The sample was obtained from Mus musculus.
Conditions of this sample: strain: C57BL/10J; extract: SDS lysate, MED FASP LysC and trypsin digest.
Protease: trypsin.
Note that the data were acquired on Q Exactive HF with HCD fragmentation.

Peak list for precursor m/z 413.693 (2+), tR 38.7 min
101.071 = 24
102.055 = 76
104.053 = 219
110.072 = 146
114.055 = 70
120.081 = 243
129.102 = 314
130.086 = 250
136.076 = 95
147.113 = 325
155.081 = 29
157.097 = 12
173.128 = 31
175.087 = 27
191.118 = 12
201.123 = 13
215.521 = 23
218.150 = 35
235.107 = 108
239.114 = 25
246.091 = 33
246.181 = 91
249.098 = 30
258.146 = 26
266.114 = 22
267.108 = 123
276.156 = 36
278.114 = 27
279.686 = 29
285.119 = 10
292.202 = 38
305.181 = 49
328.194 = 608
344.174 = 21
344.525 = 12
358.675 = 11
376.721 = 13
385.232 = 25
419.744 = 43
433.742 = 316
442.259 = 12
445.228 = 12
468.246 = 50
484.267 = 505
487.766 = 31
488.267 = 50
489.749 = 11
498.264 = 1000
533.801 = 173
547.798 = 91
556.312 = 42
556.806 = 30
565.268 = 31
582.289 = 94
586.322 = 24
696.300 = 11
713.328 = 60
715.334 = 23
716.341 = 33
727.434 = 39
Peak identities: {"y1": 147.113, "y2": 218.150, "y3": 305.181, "y4": 468.246, "y5": 582.289, "y6": 713.328, "b1": 114.055, "y1-H2O": 129.102, "y1-NH3": 130.086, "y2-NH3": 201.123, "y6-NH3": 696.300, "M immonium": 104.053, "Y immonium": 136.076}
Peptide: (ac)-AMNYSAK [firm, 99%]
Explained intensity: 27%
Protein: Cell cycle control protein 50A (Tmem30a, Q8VEK0)
Protein positions: 2-8
Order not fixed by the main ion series: none